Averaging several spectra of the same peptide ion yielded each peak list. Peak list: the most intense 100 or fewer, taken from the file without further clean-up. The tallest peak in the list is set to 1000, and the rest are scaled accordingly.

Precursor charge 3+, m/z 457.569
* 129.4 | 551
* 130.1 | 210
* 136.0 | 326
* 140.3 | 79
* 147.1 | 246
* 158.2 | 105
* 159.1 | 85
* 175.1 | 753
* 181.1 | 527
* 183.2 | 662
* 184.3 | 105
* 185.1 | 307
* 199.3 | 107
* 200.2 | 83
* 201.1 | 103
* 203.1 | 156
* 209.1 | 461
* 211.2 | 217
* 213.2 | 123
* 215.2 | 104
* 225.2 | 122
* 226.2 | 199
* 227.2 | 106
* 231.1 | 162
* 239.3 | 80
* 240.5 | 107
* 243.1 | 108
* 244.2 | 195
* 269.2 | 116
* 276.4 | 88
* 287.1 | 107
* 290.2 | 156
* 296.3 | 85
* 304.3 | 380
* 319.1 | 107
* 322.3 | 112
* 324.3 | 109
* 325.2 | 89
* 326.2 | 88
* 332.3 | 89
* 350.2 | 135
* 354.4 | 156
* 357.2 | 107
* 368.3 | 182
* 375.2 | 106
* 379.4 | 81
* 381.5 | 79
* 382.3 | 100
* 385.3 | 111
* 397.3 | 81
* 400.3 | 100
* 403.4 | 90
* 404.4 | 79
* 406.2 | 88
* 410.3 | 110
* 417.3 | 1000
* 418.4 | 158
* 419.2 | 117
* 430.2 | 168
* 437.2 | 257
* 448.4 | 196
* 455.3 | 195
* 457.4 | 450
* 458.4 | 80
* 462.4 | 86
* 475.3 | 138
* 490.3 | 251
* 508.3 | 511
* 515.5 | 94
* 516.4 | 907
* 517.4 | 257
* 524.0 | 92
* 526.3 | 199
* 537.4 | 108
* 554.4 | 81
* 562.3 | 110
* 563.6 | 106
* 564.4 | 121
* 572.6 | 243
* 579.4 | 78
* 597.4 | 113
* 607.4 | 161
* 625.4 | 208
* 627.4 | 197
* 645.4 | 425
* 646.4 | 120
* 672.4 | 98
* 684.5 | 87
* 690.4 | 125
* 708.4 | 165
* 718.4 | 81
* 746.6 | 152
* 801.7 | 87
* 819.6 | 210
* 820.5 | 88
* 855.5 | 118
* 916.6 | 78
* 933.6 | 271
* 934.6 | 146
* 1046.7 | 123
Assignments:
175.1 y1
304.3 y2
417.3 y3
209.1 y3^2
516.4 y4
645.4 y5
746.6 y6
916.6 y8
231.1 b2
368.3 b3
455.3 b4
526.3 b5
625.4 b6
855.5 b8
158.2 y1-17
400.3 y3-17
627.4 y5-18
213.2 b2-18
437.2 b4-18
508.3 b5-18
607.4 b6-18
418.4 y3 isotope
517.4 y4 isotope
646.4 y5 isotope
Proposed sequence: ETHSAVTEVIER
Chance of being right: 0.99
PTMs: none | Chemical formula: C57H95N17O22 | Order not fixed by the main ion series: E1-T2

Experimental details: Source species: Zea mays. The method of fragmentation was HCD. Expect fragment mass errors of up to 0.5 m/z.